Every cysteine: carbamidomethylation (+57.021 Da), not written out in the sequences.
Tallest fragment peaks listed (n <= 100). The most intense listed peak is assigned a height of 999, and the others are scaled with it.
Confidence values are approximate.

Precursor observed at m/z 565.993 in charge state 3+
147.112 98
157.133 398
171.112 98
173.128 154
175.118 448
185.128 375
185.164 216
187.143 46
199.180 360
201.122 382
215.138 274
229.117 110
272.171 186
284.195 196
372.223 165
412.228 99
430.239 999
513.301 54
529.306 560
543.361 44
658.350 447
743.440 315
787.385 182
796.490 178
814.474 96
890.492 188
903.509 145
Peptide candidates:
1. IAVLKDGVLQ[Deamidated]Q[Deamidated]VGTPR - 0.98
Elemental formula: C75H130N20O24; Intensity explained: 68%; Bond coverage: 9 of 15; Stretches of unproven order: I1-A2, L4-V8, G13-T14
Interpreted peaks:
y4: 430.24
y5: 529.31
y1: 175.12
y6: 658.35
a2: 157.13
Q[Deamidated]V-CO internal: 201.12
b2: 185.13
b3: 284.20
y2: 272.17
y7: 787.39
b8: 796.49
Q[Deamidated]V internal: 229.12
y4-H2O: 412.23
AV internal: 171.11

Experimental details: Experimental condition: organism: Homo sapiens; material: dental calculus (ancient). The proteins were cleaved with trypsin. Instrument for these spectra: Q Exactive HF.